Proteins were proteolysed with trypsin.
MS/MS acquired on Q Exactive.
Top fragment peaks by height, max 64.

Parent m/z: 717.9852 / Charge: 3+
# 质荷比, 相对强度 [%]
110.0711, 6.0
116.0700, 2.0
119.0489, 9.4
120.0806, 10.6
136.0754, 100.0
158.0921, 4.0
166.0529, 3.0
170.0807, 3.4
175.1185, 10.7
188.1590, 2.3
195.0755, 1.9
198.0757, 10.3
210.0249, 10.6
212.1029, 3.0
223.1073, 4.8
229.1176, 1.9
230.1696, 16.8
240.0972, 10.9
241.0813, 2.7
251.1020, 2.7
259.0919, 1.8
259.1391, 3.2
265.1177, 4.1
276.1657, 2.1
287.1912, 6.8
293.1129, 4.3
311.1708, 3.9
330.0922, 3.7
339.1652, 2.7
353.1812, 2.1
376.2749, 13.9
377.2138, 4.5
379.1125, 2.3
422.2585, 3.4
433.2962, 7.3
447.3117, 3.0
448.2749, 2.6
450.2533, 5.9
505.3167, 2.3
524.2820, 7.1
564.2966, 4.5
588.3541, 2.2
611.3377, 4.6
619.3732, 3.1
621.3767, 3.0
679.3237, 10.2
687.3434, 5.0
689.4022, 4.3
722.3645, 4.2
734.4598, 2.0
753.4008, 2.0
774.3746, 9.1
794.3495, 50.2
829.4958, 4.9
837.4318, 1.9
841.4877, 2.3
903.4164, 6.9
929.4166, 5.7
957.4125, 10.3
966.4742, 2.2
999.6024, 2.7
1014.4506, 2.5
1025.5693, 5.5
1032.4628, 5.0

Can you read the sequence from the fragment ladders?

From precursor m/z 717.9852 and charge 3+, the neutral mass comes to 2150.934 Da.

From a start of water plus a proton (19.018), the y ions read from the C-terminal end:
y1 175.1185: +156.1007 = R
y2 276.1657: +101.0472 = T
y3 377.2138: +101.0481 = T
y4 524.2820: +147.0682 = F
y5 687.3434: +163.0614 = Y
y6 774.3746: +87.0312 = S
y7 903.4164: +129.0418 = E
y8 1032.4628: +129.0464 = E
Last y ion to MH+: 1119.48 = an unresolved gap

The b series goes from the N-terminus, and its starting value is a proton (1.007):
b1 287.1912: +286.1839 = G with the terminal +229.16
b2 450.2533: +163.0621 = Y
b3 564.2966: +114.0433 = N
b4 679.3237: +115.0271 = D
b5 794.3495: +115.0258 = D
b6 957.4125: +163.0630 = Y

From b 957.4125, y 1032.4628 and the neutral mass: 163.07 = Y

We match the spectrum to (tmt)-GYNDDYYEESYFTTR, calculated mass 2150.927 Da.

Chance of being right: 99%
Assignments:
175.1185  y1
276.1657  y2
377.2138  y3
524.2820  y4
687.3434  y5
774.3746  y6
903.4164  y7
1032.4628  y8
287.1912  b1
450.2533  b2
564.2966  b3
679.3237  b4
794.3495  b5
957.4125  b6
158.0921  y1-17
259.1391  y2-17
1014.4506  y8-18
422.2585  a2
929.4166  a6
223.1073  internal-SY-28
241.0813  internal-EE-18
251.1020  internal-SY
259.0919  internal-EE
265.1177  internal-YE-28
293.1129  internal-YE
120.0806  imm. F
136.0754  imm. Y
230.1696  cleaved tag